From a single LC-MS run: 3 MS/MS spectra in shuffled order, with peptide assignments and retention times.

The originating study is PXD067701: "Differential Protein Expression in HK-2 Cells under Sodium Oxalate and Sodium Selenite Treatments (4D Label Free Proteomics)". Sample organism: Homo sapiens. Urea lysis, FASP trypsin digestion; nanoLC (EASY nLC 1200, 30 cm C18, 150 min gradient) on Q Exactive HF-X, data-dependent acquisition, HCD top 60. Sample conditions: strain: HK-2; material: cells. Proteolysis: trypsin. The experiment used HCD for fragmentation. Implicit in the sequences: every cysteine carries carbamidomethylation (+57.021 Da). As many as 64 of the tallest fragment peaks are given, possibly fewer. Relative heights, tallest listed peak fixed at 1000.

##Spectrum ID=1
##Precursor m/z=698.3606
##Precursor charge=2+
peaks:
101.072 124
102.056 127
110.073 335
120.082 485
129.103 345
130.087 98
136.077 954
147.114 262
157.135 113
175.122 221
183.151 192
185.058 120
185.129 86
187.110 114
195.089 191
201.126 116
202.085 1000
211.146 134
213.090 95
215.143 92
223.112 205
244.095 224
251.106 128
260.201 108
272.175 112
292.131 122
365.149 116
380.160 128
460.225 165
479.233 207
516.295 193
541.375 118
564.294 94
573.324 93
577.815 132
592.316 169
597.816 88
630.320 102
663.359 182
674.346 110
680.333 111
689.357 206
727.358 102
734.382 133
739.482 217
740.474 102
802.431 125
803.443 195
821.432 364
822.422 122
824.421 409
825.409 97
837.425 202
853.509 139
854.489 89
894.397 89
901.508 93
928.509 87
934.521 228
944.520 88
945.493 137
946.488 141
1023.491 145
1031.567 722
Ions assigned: 147.114 y1 +K; 479.233 y4 +TCA; 592.316 y5 +L; 663.359 y6 +A; 734.382 y7 +A; 821.432 y8 +S; 934.521 y9 +L; 1031.567 y10 +P; 516.295 y10++; 597.816 y11++ +Y; 202.085 b2 +SN; 365.149 b3 +Y; 129.103 y1-H2O; 130.087 y1-NH3; 201.126 y2-NH3; 185.058 b2-NH3; 689.357 p-H2O++; 157.135 int AL-CO; 183.151 int PL-CO; 185.129 int AL; 211.146 int PL; 215.143 int LT; 136.077 Y immonium
Hits:
1) SNYPLSAALTCAK: 0.99
tR = 42.3 min

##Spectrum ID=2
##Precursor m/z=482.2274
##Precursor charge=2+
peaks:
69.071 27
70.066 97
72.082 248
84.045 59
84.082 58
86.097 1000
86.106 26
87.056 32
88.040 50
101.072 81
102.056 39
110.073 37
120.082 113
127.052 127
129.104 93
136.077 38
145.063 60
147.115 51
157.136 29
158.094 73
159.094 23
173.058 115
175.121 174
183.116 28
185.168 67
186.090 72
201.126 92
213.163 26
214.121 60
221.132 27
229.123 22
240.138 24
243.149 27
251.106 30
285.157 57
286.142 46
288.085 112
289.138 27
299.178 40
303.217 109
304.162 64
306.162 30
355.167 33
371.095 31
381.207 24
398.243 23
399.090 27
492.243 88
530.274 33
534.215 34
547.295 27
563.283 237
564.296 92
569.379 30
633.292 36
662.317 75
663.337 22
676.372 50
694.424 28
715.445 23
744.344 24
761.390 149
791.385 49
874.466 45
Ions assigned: 175.121 y1 +R; 306.162 y2 +M; 492.243 y3 +W; 563.283 y4 +A; 676.372 y5 +I; 791.385 y6 +D; 173.058 b2 +GD; 288.085 b3 +D; 158.094 y1-NH3; 289.138 y2-NH3; 145.063 a2; 86.097 L/I immonium; 88.040 D immonium; 159.094 W immonium
Hits:
1) GDDIAWMR: 0.99
tR = 34.2 min

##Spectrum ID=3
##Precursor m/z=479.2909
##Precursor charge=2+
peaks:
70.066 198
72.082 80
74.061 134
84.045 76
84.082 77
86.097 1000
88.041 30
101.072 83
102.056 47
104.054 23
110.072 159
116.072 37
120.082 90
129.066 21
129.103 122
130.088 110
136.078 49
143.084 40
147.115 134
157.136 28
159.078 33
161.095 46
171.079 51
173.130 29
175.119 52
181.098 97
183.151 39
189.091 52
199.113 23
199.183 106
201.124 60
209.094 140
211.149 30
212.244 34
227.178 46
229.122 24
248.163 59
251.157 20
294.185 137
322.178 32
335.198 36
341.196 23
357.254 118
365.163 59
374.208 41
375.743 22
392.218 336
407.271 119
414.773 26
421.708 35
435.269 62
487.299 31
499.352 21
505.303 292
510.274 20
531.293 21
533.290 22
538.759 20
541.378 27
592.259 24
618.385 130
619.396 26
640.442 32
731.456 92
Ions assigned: 147.115 y1 +K; 248.163 y2 +T; 335.198 y3 +S; 392.218 y4 +G; 505.303 y5 +I; 618.385 y6 +L; 731.456 y7 +L; 414.773 y8++ +P; 129.103 y1-H2O; 130.088 y1-NH3; 374.208 y4-H2O; 487.299 y5-H2O; 209.094 b2-H2O; 322.178 b3-H2O; 435.269 b4-H2O; 102.056 a1; 199.113 a2; 161.095 int ST-CO; 171.079 int ST-H2O; 189.091 int ST; 199.183 int LL-CO; 227.178 int LL; 70.066 P immonium; 74.061 T immonium; 84.045 E-H2O immonium; 84.082 K-NH3 immonium; 86.097 L/I immonium
Hits:
1) EPLLIGSTK: 0.99
tR = 30.4 min